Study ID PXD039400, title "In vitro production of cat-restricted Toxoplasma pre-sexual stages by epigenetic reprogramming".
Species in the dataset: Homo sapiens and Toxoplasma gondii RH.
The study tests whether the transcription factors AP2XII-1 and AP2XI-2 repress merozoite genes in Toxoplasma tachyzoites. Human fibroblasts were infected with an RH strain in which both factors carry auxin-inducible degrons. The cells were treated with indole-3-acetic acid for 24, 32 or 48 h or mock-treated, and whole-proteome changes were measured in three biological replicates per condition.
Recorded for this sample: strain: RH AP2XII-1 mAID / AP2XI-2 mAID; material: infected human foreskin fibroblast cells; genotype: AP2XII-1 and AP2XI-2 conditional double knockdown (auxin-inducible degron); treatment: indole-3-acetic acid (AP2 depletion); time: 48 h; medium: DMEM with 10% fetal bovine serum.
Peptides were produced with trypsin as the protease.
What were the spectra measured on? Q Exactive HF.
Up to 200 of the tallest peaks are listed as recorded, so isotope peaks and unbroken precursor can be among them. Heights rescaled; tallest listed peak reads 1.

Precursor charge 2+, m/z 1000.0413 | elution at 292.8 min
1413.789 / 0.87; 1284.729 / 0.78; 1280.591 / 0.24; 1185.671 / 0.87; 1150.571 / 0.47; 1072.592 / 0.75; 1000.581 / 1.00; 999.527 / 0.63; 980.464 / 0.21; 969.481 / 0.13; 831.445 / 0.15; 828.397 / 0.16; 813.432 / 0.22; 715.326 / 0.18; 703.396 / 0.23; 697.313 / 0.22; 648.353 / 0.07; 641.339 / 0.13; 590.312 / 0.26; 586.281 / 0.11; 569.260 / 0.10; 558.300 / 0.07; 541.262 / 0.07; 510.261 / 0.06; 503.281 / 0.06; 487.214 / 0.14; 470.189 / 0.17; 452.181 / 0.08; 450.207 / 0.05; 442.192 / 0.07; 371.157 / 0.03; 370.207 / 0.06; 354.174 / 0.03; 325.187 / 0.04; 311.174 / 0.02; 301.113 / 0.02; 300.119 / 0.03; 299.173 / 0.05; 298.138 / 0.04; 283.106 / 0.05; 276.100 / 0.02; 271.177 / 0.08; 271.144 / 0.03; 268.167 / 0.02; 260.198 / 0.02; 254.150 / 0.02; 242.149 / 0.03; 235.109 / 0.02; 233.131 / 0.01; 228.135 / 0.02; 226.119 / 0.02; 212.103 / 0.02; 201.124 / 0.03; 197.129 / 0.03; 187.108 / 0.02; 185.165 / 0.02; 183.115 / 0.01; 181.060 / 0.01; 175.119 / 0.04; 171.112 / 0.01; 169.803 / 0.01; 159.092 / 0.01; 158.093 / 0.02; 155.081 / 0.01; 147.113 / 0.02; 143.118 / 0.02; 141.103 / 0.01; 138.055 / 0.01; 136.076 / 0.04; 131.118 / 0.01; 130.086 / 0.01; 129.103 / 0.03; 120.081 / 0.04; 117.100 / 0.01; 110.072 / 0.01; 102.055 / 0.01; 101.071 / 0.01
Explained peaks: 147.113 y_1 +K, 503.281 y_4 +QEV, 590.312 y_5 +S, 703.396 y_6 +I, 831.445 y_7 +Q, 1072.592 y_9 +LQ, 1185.671 y_10 +I, 1284.729 y_11 +V, 1413.789 y_12 +E, 187.108 b_2 +VS, 487.214 b_5 +EGN, 586.281 b_6 +V, 715.326 b_7 +E, 129.103 y_1-H2O, 130.086 y_1-NH3, 813.432 y_7-H2O, 298.138 b_3-H2O, 470.189 b_5-NH3, 569.260 b_6-NH3, 697.313 b_7-H2O, 201.124 internal IS, 242.149 internal LQ, 301.113 internal EGN, 370.207 internal LQQ, 101.071 immonium Q, 102.055 immonium E
First choice: VSEGNVEVILQQISQEVK, probability 0.99
PTMs: none; Chemical formula: C86H147N23O31; Theoretical neutral mass: 1998.0633 Da; Error: +2.4 ppm; Matched intensity: 56%; Cleavages seen: 11 of 17; Residues whose order the peaks leave open: V1-S2, E3-N5, L10-Q11, Q15-V17